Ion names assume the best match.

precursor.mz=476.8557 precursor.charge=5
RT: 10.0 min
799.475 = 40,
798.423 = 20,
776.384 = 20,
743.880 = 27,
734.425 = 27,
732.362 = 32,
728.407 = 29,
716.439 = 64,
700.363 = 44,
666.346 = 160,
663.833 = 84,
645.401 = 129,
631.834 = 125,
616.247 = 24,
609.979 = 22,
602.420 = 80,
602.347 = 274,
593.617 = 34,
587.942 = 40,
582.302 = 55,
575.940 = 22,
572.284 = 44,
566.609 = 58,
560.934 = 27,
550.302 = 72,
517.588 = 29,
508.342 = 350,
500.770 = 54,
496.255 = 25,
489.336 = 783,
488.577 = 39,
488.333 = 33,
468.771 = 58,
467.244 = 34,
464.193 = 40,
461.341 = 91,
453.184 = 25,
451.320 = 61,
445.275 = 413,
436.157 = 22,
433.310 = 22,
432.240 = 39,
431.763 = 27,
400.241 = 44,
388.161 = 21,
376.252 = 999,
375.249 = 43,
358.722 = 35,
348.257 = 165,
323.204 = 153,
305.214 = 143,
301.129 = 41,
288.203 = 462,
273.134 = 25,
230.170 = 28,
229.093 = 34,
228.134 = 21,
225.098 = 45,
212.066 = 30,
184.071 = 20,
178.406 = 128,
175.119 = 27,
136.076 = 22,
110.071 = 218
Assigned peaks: 376.252 [b1+] | 489.336 [b2+] | 508.342 [y2+] | 110.071 [immonium H] | 348.257 [a1+] | 323.204 [y3++] | 305.214 [intact tag] | 645.401 [y3+] | 631.834 [y8-CH4SO++] | 461.341 [a2+] | 663.833 [y8++] | 602.420 [b3+] | 550.302 [y7-CH4SO++] | 716.439 [y4+] | 451.320 [y1+] | 468.771 [y6-CH4SO++] | 582.302 [y7++] | 500.770 [y6++] | 225.098 [internal-SH] | 700.363 [y9-CH4SO++] | 400.241 [y5-CH4SO++] | 301.129 [internal-HY] | 464.193 [internal-HYY] | 799.475 [y5-CH4SO+] | 432.240 [y5++] | 488.577 [y9+++] | 358.722 [y4++] | 229.093 [internal-NN] | 593.617 [y12+++] | 732.362 [y9++] | 517.588 [y10+++] | 453.184 [internal-NNSH] | 273.134 [internal-HY-CO] | 433.310 [y1-H2O+] | 136.076 [immonium Y] | 388.161 [internal-SHY] | 228.134 [internal-LN]
Best match: (tmtpro)-ALLNNSHYYHM(ox)AHGK(tmtpro), confident, 99%
Modified residues: a TMTpro tag on the N-terminus, oxidation on M11 and a TMTpro tag on K15 | Formula: C94[13C]14H164N26[15N]4O28S | Theoretical neutral mass: 2379.2403 Da | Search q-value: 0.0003 | Measured neutral mass: 2379.242 Da | Residues whose order the peaks leave open: none

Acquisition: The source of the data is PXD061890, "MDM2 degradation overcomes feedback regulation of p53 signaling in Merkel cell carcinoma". organism=Homo sapiens. Protease for the digest: trypsin. Fragmentation was carried out by HCD, with Orbitrap Fusion Lumos as the instrument.